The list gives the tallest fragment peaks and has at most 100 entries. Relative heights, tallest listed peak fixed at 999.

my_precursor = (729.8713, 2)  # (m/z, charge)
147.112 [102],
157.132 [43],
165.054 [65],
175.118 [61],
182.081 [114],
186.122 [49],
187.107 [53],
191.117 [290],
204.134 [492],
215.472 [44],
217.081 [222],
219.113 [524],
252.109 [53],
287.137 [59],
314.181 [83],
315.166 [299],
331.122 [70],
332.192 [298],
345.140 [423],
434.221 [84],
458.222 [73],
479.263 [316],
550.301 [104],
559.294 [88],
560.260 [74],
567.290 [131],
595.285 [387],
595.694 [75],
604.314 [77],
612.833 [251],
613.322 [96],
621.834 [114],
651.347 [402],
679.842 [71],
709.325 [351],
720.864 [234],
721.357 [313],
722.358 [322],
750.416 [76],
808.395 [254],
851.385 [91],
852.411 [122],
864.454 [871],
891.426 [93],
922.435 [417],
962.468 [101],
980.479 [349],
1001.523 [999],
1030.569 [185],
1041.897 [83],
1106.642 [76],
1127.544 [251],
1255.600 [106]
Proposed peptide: SEQLHNVTAFQGK 99%
Modifications: none; Molecular formula: C63H99N19O21; Matched intensity: 80%; Source protein: Deubiquitinating protein VCPIP1 (VCPIP1, Q96JH7); Order not fixed by the main ion series: S1-E2
Peak labels:
- 1001.523: y(9)+
- 864.454: y(8)+
- 219.113: int. AF
- 204.134: y(2)+
- 345.140: b(3)+
- 651.347: y(6)+
- 595.285: b(5)+
- 709.325: b(6)+
- 980.479: b(9)+
- 479.263: y(4)+
- 721.357: precursor-NH3++
- 315.166: y(3)-NH3+
- 332.192: y(3)+
- 191.117: int. AF-CO
- 808.395: b(7)+
- 612.833: y(11)-H2O++
- 1127.544: b(10)+
- 720.864: precursor-H2O++
- 217.081: b(2)+
- 567.290: a(5)+
- 621.834: y(11)++
- 1255.600: b(11)+
- 550.301: y(5)+
- 147.112: y(1)+
- 962.468: b(9)-H2O+
- 613.322: y(11)-NH3++
- 891.426: b(8)-H2O+
- 314.181: y(3)-H2O+
- 750.416: y(7)+
- 458.222: b(4)+
- 252.109: int. HN
- 187.107: y(2)-NH3+
- 186.122: y(2)-H2O+

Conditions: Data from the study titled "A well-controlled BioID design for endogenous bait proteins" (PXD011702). The sample material stems from Homo sapiens. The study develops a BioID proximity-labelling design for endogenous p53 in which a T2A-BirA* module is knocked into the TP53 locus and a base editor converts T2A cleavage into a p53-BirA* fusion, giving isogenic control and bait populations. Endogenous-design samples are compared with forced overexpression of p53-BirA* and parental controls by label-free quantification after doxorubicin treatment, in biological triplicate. Sample conditions: strain: HCT116; material: cells; treatment: doxorubicin and biotin; dose: doxorubicin 1 µM; biotin 50 µM; time: 24 h; medium: McCoy's 5A with dialyzed FBS; extract: streptavidin enrichment of biotinylated proteins. The protein sample was treated with trypsin for digestion. Instrument used: Q Exactive. Fragment m/z values are singly charged equivalents where a charge could be assigned, and as recorded otherwise.